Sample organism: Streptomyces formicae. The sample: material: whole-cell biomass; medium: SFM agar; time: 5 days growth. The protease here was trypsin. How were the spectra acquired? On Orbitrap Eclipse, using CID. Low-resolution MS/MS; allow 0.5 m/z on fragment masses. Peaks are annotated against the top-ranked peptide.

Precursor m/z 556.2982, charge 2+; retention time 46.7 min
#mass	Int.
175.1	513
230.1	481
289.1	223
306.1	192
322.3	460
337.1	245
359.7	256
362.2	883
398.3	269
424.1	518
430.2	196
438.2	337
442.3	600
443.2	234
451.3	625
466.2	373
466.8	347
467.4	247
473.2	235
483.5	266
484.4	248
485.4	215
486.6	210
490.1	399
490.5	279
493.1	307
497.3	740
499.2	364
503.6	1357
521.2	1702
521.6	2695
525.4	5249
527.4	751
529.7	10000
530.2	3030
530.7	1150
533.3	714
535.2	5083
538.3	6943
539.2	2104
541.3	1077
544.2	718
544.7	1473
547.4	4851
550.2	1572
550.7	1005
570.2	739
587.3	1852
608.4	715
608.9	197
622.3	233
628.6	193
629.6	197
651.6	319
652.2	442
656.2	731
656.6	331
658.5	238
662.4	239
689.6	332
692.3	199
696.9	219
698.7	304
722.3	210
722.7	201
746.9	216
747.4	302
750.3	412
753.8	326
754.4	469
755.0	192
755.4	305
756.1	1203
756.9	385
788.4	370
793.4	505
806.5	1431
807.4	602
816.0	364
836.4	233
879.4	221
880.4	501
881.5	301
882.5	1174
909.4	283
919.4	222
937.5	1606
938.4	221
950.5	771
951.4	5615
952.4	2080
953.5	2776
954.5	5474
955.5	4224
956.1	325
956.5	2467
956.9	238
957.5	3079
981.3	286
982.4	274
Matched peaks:
175.1 y1 +R
587.3 y5
750.3 y6 +Y
362.2 b1 +[+304.2071]-G
525.4 b2 +Y
622.3 b3 +P
806.5 b5 +PS
937.5 b6 +M
473.2 y4-NH3
788.4 b5-H2O
919.4 b6-H2O
497.3 a2
547.4 p-H2O++
807.4 b5 isotope
938.4 b6 isotope
Candidate: [+304.2071]-GYPPSMR (90%)
Formula: C43[13C]7H79N11[15N]2O13S
Matched intensity: 18%
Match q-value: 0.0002
Protein match: LexA repressor (lexA, A0ABY3WJ14)
Residues: 76-82